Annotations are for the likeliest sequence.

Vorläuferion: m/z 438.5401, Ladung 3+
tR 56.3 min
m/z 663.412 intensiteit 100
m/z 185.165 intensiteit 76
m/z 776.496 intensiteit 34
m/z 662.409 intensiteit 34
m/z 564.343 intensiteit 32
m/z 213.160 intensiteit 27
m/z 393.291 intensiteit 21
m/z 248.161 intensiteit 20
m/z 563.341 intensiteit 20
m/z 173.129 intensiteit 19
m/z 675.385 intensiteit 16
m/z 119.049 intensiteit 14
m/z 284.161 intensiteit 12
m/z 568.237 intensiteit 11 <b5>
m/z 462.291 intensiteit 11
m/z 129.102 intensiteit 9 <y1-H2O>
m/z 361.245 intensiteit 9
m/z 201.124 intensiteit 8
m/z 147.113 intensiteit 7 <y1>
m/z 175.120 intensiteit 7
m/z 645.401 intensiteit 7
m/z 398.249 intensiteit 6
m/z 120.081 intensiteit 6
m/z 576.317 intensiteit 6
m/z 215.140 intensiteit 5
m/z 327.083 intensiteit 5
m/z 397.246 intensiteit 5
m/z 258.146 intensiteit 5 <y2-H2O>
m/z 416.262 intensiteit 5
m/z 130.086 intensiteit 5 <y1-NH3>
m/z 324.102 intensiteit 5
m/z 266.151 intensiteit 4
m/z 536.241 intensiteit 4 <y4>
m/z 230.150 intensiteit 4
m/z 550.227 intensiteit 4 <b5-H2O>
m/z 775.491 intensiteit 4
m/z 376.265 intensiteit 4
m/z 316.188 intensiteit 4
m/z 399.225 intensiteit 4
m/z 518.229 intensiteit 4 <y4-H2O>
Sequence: HSIDDPIEMEK (90%)
Modifications: none
Monoisotopic mass: 1312.5969 Da
Precursor mass error: +1.2 ppm
Backbone bonds with an ion: 3 of 10
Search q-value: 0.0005
From protein: F420-dependent glucose-6-phosphate dehydrogenase (fgd1, P9WNE1)
Organism: Mycobacterium tuberculosis
Precursor neutral mass: 1312.598 Da
Order taken from the database: H1-D5, P6-I7, E8-E10
Likely also present: VLVTTLTK [z=2] - b2 213.16, y2 248.16, y3 361.25, y4 462.29, y5 563.34, y6 662.41, y7 775.49

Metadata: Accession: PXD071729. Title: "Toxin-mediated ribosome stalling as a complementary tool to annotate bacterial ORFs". This sample is of Mycobacterium tuberculosis H37Rv origin. Proteolytic enzyme: trypsin. The instrument used was Orbitrap Eclipse.